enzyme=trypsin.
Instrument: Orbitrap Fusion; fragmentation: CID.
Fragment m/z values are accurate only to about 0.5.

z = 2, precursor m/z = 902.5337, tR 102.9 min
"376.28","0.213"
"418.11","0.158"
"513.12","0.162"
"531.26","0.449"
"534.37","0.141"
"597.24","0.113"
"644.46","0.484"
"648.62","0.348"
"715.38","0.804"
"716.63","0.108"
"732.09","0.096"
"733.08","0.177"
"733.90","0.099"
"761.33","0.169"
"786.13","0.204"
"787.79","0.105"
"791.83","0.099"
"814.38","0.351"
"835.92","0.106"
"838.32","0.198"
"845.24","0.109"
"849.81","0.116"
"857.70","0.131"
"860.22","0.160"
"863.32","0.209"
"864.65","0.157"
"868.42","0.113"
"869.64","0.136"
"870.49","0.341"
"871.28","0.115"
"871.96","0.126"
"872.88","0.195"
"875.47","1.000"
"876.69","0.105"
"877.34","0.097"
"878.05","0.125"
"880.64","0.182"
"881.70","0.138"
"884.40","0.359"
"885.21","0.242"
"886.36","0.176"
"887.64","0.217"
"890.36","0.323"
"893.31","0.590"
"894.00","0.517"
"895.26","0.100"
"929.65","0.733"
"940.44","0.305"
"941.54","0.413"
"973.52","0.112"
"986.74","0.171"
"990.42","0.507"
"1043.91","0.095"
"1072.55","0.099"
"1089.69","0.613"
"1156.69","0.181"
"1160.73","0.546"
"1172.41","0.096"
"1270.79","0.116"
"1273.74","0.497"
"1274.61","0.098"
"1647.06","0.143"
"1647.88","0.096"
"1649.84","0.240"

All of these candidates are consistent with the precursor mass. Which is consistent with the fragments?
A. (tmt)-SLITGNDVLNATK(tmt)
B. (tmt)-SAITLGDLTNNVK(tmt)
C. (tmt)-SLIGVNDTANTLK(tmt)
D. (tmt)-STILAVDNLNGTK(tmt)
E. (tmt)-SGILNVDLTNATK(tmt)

Candidate D: (tmt)-STILAVDNLNGTK(tmt).

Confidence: confident, 99%
Fragment ions:
m/z 376.28: y1
m/z 418.11: b2
m/z 531.26: b3
m/z 534.37: y3
m/z 644.46: b4
m/z 648.62: y4
m/z 715.38: b5
m/z 761.33: y5
m/z 814.38: b6
m/z 875.47: y6
m/z 893.31: prec-H2O 2+
m/z 929.65: b7
m/z 973.52: y7-NH3
m/z 990.42: y7
m/z 1072.55: y8-NH3
m/z 1089.69: y8
m/z 1156.69: b9
m/z 1160.73: y9
m/z 1270.79: b10
m/z 1273.74: y10
m/z 1274.61: y10 M+1